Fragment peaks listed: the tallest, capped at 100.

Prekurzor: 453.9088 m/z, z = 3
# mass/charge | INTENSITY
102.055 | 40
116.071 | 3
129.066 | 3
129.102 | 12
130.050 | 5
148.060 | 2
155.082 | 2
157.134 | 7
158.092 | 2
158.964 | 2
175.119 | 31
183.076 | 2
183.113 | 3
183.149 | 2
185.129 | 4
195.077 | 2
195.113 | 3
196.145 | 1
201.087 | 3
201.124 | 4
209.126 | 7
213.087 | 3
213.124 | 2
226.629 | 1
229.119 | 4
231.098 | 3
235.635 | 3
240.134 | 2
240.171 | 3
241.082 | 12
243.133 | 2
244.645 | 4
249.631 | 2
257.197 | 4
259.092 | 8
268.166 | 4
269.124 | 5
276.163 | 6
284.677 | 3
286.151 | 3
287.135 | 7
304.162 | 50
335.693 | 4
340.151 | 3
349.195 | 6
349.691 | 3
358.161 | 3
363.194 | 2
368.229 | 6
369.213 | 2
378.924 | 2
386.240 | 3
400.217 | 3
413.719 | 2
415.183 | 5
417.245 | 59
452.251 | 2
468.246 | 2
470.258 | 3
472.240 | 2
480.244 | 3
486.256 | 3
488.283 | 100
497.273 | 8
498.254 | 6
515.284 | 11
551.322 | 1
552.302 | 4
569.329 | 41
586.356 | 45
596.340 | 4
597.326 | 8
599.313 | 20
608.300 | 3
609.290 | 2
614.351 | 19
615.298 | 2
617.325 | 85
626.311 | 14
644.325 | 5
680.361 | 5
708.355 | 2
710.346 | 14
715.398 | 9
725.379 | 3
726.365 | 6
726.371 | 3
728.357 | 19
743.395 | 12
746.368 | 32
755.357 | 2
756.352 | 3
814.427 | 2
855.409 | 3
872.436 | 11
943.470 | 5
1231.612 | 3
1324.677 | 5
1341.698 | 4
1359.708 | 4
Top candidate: KKEEVEEAIER - 0.99
Modified residues: none
Intensity explained: 78%
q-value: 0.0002
Organism: Candidatus Nitrosocaldus
What each peak is: 102.055 imm(E) | 129.102 b2++ | 157.134 AI-CO internal | 158.092 y1-NH3+ | 175.119 y1+ | 183.076 EA-H2O internal | 185.129 AI internal | 201.087 EA internal | 201.124 EV-CO internal | 209.126 y3++ | 229.119 EV internal | 231.098 EE-CO internal | 240.171 b2-NH3+ | 241.082 EE-H2O internal | 243.133 IE internal | 244.645 y4++ | 249.631 b4-NH3++ | 257.197 b2+ | 259.092 EE internal | 286.151 y2-H2O+ | 287.135 y2-NH3+ | 304.162 y2+ | 340.151 EEV-H2O internal | 358.161 EEV internal | 363.194 b6-H2O++ | 368.229 b3-H2O+ | 369.213 b3-NH3+ | 386.240 b3+ | 400.217 y3-NH3+ | 417.245 y3+ | 472.240 b8++ | 486.256 KEEV internal | 488.283 y4+ | 497.273 b4-H2O+ | 498.254 b4-NH3+ | 515.284 b4+ | 586.356 a5+ | 596.340 b5-H2O+ | 597.326 b5-NH3+ | 599.313 y5-H2O+ | 614.351 b5+ | 617.325 y5+ | 680.361 precursor++ | 715.398 a6+ | 725.379 b6-H2O+ | 726.365 b6-NH3+ | 728.357 y6-H2O+ | 743.395 b6+ | 746.368 y6+ | 855.409 b7-NH3+ | 872.436 b7+ | 943.470 b8+ | 1231.612 y10+ | 1359.708 precursor+

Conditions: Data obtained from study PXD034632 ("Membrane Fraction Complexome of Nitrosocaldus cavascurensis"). organism=Candidatus Nitrosocaldus cavascurensis. Conditions of this sample: material: cell membrane fraction; medium: freshwater medium with 1 mM ammonium chloride and 1 mM pyruvate; setting: bioreactor batch culture at 68 °C, pH 7.0; extract: n-dodecyl-beta-D-maltoside solubilized membrane proteins, blue-native PAGE gel bands. enzyme=trypsin. Measured on Q Exactive HF. Multiply charged fragments may be listed at their singly charged m/z, since the data were charge-deconvoluted.